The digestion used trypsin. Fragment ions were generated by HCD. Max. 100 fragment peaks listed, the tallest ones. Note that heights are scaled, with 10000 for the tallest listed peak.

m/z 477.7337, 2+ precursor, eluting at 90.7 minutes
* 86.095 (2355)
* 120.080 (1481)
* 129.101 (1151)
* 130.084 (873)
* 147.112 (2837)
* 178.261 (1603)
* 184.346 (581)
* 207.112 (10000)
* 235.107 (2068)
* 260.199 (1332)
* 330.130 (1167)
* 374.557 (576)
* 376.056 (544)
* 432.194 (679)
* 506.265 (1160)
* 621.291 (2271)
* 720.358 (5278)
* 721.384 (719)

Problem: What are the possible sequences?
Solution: SFVDDMLK (almost certain)

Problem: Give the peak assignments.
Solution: [(86.095, "imm. L/I"), (120.080, "imm. F"), (129.101, "y1-18"), (147.112, "y1"), (207.112, "a2"), (235.107, "b2"), (260.199, "y2"), (330.130, "internal VDD"), (506.265, "y4"), (621.291, "y5"), (720.358, "y6")]

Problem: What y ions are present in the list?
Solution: y1, y2, y4, y5 and y6.

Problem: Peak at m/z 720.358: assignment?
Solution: The peak at m/z 720.358 is the ion y6, which here means the last 6 residues (VDDMLK), charge 1+.